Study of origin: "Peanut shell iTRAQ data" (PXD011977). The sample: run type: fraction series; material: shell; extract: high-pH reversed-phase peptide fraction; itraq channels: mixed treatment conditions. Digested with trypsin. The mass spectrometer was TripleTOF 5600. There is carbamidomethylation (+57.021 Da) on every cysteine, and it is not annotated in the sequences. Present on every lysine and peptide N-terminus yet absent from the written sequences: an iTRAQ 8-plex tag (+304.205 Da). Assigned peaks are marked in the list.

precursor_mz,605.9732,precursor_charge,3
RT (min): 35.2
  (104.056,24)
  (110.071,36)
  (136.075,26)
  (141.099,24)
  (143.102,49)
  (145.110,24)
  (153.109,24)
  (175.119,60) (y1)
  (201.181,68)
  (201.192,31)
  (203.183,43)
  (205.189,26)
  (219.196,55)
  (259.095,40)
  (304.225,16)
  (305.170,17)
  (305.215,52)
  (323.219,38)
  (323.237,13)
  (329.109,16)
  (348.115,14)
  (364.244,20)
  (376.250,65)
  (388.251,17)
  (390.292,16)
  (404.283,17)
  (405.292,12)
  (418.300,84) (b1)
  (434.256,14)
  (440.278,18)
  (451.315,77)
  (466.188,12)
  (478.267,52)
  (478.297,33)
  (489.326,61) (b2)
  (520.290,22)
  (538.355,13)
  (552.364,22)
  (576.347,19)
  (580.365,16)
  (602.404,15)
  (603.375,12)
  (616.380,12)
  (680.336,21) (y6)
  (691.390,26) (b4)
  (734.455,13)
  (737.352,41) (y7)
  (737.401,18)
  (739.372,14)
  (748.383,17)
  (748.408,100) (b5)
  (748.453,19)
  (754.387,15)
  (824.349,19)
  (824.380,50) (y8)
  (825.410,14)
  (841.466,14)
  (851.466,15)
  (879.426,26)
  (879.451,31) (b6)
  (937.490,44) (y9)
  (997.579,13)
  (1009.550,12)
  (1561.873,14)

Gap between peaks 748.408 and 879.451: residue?
The gap is 131.043, which matches methionine (M), residue mass 131.040.

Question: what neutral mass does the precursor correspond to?
1814.898 Da [(m/z − 1.00728) × 3].

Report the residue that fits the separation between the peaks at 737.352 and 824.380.
Between the peaks lies a gap of 87.028, matching serine (S), for which the residue mass is 87.032.

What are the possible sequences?
#1 LASN(deam)GMLSGSDGVFR (98%)

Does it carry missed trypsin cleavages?
No, none.